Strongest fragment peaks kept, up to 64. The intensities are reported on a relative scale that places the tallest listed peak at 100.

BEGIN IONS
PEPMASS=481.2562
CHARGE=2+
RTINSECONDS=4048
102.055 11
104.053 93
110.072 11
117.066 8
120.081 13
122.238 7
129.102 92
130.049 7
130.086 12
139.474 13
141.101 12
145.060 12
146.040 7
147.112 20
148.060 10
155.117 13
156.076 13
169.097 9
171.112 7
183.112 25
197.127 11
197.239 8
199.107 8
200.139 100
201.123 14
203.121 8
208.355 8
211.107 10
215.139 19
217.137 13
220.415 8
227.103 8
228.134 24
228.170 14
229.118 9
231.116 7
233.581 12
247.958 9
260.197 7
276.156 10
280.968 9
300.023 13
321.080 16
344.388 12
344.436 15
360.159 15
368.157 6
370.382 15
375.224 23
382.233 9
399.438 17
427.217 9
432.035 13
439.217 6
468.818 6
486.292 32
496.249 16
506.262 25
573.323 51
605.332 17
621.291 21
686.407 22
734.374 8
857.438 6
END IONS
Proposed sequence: SGMLSPELK - confident
Modified residues: none
Calculated mass: 960.4950 Da
Mass error: +2.9 ppm
Explained intensity: 35%
Measured neutral mass: 960.498 Da
Fragment annotation: immonium E = 102.06, immonium M = 104.05, a2 = 117.07, y1-H2O = 129.10, y1-NH3 = 130.09, b2 = 145.06, y1 = 147.11, y2 = 260.20, int(LSPE) = 427.22, y4 = 486.29, y5 = 573.32, y6 = 686.41, y8-NH3 = 857.44

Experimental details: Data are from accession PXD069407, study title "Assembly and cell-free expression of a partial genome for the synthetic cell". Recorded for this sample: material: cell-free expression reaction (PURE system); time: 16 h at 37 °C; extract: tryptic digest. The peptides come from proteins digested with trypsin. The measurements were made on Q Exactive.